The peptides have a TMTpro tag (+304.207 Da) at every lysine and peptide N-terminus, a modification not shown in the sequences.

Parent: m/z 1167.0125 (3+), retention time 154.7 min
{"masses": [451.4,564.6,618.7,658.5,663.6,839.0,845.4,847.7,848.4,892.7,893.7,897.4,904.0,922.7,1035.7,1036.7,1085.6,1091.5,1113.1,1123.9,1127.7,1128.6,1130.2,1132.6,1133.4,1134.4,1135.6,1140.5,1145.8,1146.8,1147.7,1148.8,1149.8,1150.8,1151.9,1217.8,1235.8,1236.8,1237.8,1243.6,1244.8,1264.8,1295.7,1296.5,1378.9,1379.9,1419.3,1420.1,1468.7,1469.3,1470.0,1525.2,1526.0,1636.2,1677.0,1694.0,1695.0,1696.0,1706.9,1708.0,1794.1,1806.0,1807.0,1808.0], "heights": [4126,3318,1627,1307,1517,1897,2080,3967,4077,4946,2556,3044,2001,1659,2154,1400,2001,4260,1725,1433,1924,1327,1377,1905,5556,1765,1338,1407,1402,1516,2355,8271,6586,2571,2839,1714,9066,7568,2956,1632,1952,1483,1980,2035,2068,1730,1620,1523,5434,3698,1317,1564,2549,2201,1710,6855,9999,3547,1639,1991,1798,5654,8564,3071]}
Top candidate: TFQLQLLSPSSSIVPAFNTGTITQVIK (prob. 0.90)
Modified residues: only the fixed ones; Molecular formula: C148[13C]14H266N34[15N]4O46; Calculated monoisotopic mass: 3497.9995 Da; Matched intensity: 53%; Cleavages seen: 13 of 26; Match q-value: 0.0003; From protein: AP-1 complex subunit gamma-1 (AP1G1, O43747); Species: Homo sapiens; Residues the ladder does not order: T1-Q5, P9-I13, P15-A16, T19-I22, T23-Q24
Fragment ions: y_1 (451.4) | y_2 (564.6) | y_3 (663.6) | y_13++ (847.7) | y_5 (892.7) | y_5 iso1 (893.7) | y_14++ (897.4) | b_5 (922.7) | b_6 (1035.7) | b_6 iso1 (1036.7) | y_19-H2O++ (1123.9) | y_19++ (1132.6) | y_8-H2O (1145.8) | y_8-NH3 (1146.8) | b_7 (1148.8) | b_7 iso1 (1149.8) | b_8-H2O (1217.8) | b_8 (1235.8) | b_8 iso1 (1236.8) | y_9 (1264.8) | y_10 (1378.9) | y_10 iso1 (1379.9) | b_24++ (1419.3) | b_25++ (1468.7) | b_26++ (1525.2) | y_11 (1526.0) | y_13-NH3 (1677.0) | y_13 (1694.0) | b_13 (1706.9) | b_13 iso1 (1708.0) | b_14 (1806.0)

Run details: The specimen is from Homo sapiens. Experimental condition: strain: HEK293T; material: cultured cells; extract: AHA-labelled newly synthesized proteins, streptavidin enrichment. The proteins had been digested by trypsin. The instrument was Orbitrap Fusion Lumos, and the fragmentation method was CID. Expect fragment mass errors of up to 0.5 m/z.